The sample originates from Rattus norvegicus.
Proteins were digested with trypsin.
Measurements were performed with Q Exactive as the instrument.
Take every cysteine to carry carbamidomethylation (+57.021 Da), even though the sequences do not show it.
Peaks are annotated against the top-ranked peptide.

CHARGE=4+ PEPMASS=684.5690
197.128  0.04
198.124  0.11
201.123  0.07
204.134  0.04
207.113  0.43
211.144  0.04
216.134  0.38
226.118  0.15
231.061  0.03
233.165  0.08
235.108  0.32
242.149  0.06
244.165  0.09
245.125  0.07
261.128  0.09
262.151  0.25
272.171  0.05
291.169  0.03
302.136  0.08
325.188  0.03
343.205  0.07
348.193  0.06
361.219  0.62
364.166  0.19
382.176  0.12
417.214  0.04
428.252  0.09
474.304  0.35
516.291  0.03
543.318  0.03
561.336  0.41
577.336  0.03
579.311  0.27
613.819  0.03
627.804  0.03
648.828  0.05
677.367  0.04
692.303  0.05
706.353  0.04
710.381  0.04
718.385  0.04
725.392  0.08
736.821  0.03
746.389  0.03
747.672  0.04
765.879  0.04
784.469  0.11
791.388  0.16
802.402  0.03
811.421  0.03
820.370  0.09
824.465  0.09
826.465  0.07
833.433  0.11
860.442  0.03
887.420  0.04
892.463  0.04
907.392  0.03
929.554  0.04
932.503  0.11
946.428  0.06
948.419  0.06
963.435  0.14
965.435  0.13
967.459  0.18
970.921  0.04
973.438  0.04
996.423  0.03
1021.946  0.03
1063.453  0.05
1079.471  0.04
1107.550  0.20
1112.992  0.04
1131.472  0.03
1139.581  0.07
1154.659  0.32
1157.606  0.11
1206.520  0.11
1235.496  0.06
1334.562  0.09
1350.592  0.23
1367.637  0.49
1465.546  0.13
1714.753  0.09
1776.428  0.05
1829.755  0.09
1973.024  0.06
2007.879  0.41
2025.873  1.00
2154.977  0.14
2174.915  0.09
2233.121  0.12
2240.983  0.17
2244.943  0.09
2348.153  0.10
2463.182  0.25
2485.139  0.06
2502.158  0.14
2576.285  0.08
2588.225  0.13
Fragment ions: 197.128 [int PV] | 198.124 [int SK-H2O] | 201.123 [int LS] | 207.113 [a2+] | 216.134 [int SK] | 231.061 [int DD] | 235.108 [b2+] | 245.125 [y2-NH3+] | 262.151 [y2+] | 343.205 [y3-H2O+] | 348.193 [int SFL] | 361.219 [y3+] | 364.166 [b3-H2O+] | 382.176 [b3+] | 474.304 [y4+] | 543.318 [y5-H2O+] | 561.336 [y5+] | 692.303 [int PVDENH] | 710.381 [b6+] | 747.672 [y20+++] | 791.388 [y7+] | 963.435 [y9+] | 1021.946 [b18-NH3++] | 1131.472 [b20++] | 1206.520 [y11+] | 1829.755 [y16+] | 2007.879 [y18-H2O+] | 2025.873 [y18+] | 2174.915 [b19+] | 2240.983 [y20+] | 2244.943 [b20-NH3+]
Possible identities:
* FSFLSKPVDENHQQDGDDDSLVSR 0.99
Calculated monoisotopic mass: 2734.2471 Da | Error: -0.1 ppm | Bond coverage: 12 of 23 | Protein's organism: Rattus norvegicus | Observed mass: 2734.247 Da | Stretches of unproven order: F1-S2, S5-K6, P7-V8, D9-Q13, Q14-D15, G16-D17, S23-R24